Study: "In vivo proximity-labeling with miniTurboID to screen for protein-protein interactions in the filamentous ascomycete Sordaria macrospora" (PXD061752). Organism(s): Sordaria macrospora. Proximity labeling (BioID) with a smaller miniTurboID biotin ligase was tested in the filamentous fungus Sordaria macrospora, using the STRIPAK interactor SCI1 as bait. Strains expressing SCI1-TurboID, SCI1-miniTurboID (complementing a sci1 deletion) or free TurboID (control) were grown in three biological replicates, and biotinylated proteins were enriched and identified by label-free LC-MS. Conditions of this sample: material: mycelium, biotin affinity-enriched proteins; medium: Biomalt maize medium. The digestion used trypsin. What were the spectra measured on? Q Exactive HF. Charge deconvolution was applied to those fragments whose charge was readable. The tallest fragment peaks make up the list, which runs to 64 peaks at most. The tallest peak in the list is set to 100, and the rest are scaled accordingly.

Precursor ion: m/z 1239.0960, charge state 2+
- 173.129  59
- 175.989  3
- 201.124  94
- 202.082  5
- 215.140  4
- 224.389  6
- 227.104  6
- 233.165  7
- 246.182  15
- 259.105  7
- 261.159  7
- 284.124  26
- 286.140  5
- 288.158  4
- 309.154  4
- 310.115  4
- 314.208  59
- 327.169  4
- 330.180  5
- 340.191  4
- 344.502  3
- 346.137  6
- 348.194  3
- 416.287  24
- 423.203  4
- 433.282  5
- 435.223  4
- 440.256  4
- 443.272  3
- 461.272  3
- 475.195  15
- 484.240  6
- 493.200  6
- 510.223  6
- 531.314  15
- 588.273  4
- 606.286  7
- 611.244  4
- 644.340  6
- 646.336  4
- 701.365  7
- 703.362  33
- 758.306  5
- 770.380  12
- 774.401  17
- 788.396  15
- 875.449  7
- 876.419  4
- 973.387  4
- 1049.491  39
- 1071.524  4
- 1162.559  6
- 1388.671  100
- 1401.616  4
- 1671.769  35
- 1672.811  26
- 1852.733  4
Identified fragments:
1388.671,y13
201.124,b2
173.129,a2
314.208,b3
1049.491,y10
1671.769,y16
703.362,y7
284.124,int(PGE)
416.287,y4
774.401,y8
531.314,y5
788.396,b9-H2O
246.182,y2
875.449,y9
701.365,b8-H2O
259.105,int(SGGG)
233.165,int(IF-CO)
261.159,int(IF)
227.104,int(EP)
510.223,int(PGEPE)
644.340,b7-H2O
433.282,a4
286.140,int(DGL)
330.180,int(IFS-H2O)
202.082,int(SGG)
1071.524,b12-H2O
646.336,y6
461.272,b4
443.272,b4-H2O
348.194,int(IFS)
Sequence: TVIFSGGGSPGEPEIC[Propionamide]TAGDDGLVK
How sure: 0.90
Alternative assignments: none in contention
Elemental formula: C106H169N27O39S | Intensity explained: 79% | Protein match: PRO11 (pro11, A0A8S8ZGG8) | Position in protein: 434-458 | Observed mass: 2476.177 Da | Order taken from the database: T1-V2, S5-S9, P10-E12, P13-I15, G22-L23, V24-K25